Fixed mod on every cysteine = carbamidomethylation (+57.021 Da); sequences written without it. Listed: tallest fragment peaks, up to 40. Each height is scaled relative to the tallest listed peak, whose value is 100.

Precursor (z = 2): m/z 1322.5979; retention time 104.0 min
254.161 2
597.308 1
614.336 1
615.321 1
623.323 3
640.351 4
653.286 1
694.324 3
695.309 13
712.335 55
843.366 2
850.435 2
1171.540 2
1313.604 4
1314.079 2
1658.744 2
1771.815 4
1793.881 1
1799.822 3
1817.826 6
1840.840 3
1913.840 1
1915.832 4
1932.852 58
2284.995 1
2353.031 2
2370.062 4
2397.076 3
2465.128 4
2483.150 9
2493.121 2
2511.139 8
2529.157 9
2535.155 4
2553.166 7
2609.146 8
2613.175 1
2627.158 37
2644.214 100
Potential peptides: no peptide assigned
Measured neutral mass: 2643.181 Da

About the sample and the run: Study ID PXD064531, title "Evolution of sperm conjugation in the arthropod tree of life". Conditions of this sample: organism: Cuerna striata; material: spermatostyles (pooled from several males); extract: SDS-PAGE gel slice, in-gel tryptic digest; fraction: gel slice 3. Protein digestion was performed with trypsin. Measurements were performed with Orbitrap Fusion Lumos as the instrument.